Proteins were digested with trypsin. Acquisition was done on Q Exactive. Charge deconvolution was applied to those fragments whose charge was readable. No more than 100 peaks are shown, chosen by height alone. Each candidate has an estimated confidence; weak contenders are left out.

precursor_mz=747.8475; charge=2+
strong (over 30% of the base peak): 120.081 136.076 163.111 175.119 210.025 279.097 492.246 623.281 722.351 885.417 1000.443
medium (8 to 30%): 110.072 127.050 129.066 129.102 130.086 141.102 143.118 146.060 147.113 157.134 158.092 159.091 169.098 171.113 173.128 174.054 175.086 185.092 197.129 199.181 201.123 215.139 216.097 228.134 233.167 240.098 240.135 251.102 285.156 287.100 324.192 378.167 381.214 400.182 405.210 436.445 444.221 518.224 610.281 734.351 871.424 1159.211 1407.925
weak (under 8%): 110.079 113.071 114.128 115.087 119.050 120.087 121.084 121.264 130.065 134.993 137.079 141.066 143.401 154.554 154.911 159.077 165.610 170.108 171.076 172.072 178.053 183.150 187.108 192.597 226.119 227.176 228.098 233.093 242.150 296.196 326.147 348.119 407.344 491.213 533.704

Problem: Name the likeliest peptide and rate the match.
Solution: (pyro)-QVLGNDYVMSTER
Probability: 99%

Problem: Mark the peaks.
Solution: 175.12 y1 | 405.21 y3 | 492.25 y4 | 623.28 y5 | 722.35 y6 | 885.42 y7 | 1000.44 y8 | 324.19 b3 | 381.21 b4 | 610.28 b6 | 158.09 y1-NH3 | 296.20 a3 | 285.16 internal-LGN | 287.10 internal-GND | 378.17 internal-DYV | 400.18 internal-LGND | 136.08 immonium Y | 137.08 immonium Y 13C

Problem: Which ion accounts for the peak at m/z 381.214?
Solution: Identity of m/z 381.214: b4 - the first 4 residues (QVLG), charge 1+.

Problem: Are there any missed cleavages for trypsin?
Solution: Count: 0.